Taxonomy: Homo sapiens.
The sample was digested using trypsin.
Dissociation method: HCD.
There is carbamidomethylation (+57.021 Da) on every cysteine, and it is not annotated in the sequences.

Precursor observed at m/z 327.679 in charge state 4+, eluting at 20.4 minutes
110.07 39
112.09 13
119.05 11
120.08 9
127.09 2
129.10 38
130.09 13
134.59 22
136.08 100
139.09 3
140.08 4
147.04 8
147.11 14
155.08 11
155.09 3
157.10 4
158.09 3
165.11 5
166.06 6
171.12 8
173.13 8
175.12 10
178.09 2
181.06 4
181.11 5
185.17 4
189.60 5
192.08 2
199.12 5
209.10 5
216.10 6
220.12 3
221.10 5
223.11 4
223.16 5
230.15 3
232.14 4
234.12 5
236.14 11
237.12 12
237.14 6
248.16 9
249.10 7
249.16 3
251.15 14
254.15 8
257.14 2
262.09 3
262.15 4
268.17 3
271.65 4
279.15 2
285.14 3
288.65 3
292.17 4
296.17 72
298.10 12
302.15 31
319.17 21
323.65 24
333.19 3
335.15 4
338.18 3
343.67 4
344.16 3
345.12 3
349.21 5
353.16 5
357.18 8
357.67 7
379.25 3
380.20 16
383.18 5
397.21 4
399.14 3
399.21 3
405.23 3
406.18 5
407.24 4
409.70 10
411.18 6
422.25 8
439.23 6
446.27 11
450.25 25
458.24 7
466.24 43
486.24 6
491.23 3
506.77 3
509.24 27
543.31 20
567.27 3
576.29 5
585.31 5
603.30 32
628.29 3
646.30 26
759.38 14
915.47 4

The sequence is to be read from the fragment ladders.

From precursor m/z 327.679 and charge 4+, the neutral mass comes to 1306.687 Da.

y ladder (C-terminus first), start = water + proton (19.018):
y1 147.11: +128.09 = K
y2 248.16: +101.05 = T
y3 349.21: +101.05 = T
y4 509.24: +160.03 = C(+57.02)
y5 646.30: +137.06 = H
y6 759.38: +113.08 = L/I
y 915.47: +156.09 = possibly R, or G + V (order not shown)
MH+ minus the last y ion: 392.22 = residues left unassigned

b ions read from the N-terminal end; the starting point is a proton (1.007):
b 199.12: +198.11 = possibly P + T (order not shown)
b 296.17: +97.05 = P
b 450.25: +154.08 = possibly G + P (order not shown)

Between the cleavages of b 296.17 and y 915.47, by the precursor mass: 97.06 = P
Between the cleavages of b 450.25 and y 915.47, by the precursor mass: 57.02 = G
Between the cleavages of b 450.25 and y 759.38, by the precursor mass: 99.07 = V

These singly charged ions give only part of the sequence: [198.11]PPGVLHCTTK. Leu and Ile weigh the same, so both are written L.

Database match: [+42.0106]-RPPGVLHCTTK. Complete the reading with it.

198.11 Da is [+42.0106]-R, whose residues add up to 198.112.
The whole peptide comes to 1306.682 Da, against 1306.687 measured.

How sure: 99%
Peak identities: 110.07 imm(H) | 112.09 imm(R-NH3) | 129.10 y1-H2O+ | 130.09 y1-NH3+ | 147.11 y1+ | 171.12 a1+ | 199.12 b1+ | 230.15 y2-H2O+ | 248.16 y2+ | 254.15 internal PGV | 279.15 b2-NH3+ | 296.17 b2+ | 323.65 y5++ | 338.18 y9+++ | 349.21 y3+ | 380.20 y6++ | 399.14 internal HCT | 407.24 internal GVLH | 411.18 internal LHC | 422.25 a4+ | 450.25 b4+ | 458.24 y8++ | 491.23 y4-H2O+ | 506.77 y9++ | 509.24 y4+ | 628.29 y5-H2O+ | 646.30 y5+ | 759.38 y6+ | 915.47 y8+